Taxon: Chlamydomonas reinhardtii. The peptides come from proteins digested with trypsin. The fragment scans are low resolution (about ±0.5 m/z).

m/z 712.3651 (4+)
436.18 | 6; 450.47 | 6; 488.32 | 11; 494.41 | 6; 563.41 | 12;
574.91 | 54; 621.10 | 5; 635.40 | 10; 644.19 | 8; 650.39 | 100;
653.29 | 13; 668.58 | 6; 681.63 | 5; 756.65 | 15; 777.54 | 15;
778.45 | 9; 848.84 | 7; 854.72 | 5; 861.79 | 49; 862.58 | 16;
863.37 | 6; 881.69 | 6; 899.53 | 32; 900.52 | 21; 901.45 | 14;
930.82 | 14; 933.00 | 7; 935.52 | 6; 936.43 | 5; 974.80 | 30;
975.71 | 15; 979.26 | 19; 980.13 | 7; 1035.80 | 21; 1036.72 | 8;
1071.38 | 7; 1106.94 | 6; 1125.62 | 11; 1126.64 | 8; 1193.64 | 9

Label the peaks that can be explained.
488.32 -> y(4) | 635.40 -> y(5) | 777.54 -> y(7) | 494.41 -> y(9)(2+) | 756.65 -> y(15)(2+) | 861.79 -> y(17)(2+) | 574.91 -> y(17)(3+) | 974.80 -> y(19)(2+) | 650.39 -> y(19)(3+) | 899.53 -> b(8) | 450.47 -> b(8)(2+) | 1125.62 -> b(10) | 563.41 -> b(10)(2+) | 668.58 -> b(12)(2+) | 930.82 -> b(18)(2+) | 979.26 -> b(19)(2+) | 653.29 -> b(19)(3+) | 1035.80 -> b(20)(2+) | 1071.38 -> b(21)(2+) | 778.45 -> y(7) 13C | 900.52 -> b(8) 13C | 1126.64 -> b(10) 13C

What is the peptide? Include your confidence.
FGVMDHIVPEPLGGAHSDPLAAFPMIK (high)